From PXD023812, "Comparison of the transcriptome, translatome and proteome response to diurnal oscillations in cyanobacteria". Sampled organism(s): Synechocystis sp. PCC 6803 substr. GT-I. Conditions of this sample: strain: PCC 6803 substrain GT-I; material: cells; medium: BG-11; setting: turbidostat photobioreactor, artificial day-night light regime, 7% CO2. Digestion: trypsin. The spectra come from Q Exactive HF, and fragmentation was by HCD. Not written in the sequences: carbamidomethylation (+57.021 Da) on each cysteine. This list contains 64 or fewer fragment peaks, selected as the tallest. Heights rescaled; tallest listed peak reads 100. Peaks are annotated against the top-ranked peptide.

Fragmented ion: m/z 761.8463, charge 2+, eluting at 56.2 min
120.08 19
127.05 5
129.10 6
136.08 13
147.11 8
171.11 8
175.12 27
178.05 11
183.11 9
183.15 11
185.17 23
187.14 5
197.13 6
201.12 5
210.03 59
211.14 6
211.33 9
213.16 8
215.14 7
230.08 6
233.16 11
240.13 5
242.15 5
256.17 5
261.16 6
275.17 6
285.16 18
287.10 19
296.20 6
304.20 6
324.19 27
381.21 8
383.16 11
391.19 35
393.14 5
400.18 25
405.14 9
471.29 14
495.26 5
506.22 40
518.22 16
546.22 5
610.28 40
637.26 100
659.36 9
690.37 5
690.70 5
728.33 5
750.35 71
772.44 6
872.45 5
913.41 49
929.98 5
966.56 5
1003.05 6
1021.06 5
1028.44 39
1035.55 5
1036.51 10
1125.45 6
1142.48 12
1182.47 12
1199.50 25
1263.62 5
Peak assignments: 637.26 [y5], 750.35 [y6], 913.41 [y7], 610.28 [b6], 506.22 [y4], 1028.44 [y8], 391.19 [y3], 324.19 [b3], 175.12 [y1], 400.18 [LGND internal], 1199.50 [y10], 185.17 [VL-CO internal], 287.10 [GND internal], 285.16 [LGN internal], 136.08 [immonium Y], 1142.48 [y9], 1182.47 [y10-NH3], 183.11 [a2], 381.21 [b4], 213.16 [VL internal], 171.11 [LG internal], 230.08 [ND internal], 1125.45 [y9-NH3], 296.20 [a3], 495.26 [b5], 393.14 [NDY internal]
Candidates, best first: {"(pyro)-QVLGNDYIMDSER": 0.99}
Modifications: cyclisation to pyroglutamate on the N-terminus
Molecular formula: C64H99N17O24S
Error: +0.7 ppm
Share of listed intensity explained: 66%
Bonds covered: 9 of 12
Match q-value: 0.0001
From protein: Phycobilisome 32.1 kDa linker polypeptide, phycocyanin-associated, rod 1 (cpcC1, P73203)
Position in protein: 42-54
Taxon: Synechocystis sp.
Measured neutral mass: 1521.678 Da
Order not fixed by the main ion series: Q1-L3, S11-E12